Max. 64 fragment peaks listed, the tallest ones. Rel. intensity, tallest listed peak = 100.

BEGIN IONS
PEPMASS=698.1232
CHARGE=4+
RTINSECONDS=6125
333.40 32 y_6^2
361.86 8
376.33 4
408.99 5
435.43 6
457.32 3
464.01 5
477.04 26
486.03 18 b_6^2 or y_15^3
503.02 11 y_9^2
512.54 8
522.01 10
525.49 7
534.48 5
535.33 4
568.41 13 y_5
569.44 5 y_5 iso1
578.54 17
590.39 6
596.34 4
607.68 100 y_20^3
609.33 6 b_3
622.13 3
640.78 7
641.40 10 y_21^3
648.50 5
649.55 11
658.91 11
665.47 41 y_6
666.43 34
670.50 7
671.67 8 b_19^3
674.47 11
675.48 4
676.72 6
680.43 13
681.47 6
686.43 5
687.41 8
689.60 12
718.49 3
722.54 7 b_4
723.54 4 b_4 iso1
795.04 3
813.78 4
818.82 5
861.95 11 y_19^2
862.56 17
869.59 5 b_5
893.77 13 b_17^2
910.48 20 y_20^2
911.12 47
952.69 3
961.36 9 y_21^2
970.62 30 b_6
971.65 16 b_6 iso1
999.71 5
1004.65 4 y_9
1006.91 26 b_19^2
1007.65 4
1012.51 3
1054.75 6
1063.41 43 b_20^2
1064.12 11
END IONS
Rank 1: [TMT6plex]-HLEIFTPPGGGGHGGAAPELPPAQPR
Confidence: 90%
Theoretical neutral mass: 2788.4612 Da | Bonds covered: 9 of 25 | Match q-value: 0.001 | Taxon: Homo sapiens | Stretches of unproven order: H1-E3, P8-A17, P18-E19, P22-R26

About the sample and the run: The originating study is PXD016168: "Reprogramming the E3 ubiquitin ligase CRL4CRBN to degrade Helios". Taxon: Homo sapiens. Experimental condition: run type: fraction series; strain: Jurkat; material: cells; health: T-cell acute lymphoblastic leukemia cell line; time: 4 hours; tmt channels: vehicle (DMSO) x3, ALV1 1 µM, ALV2 1 µM; fraction: 17. The protease used was trypsin. Spectra were acquired by CID fragmentation; the instrument was Orbitrap Fusion Lumos. MS2 resolution: low (0.5 m/z tolerance).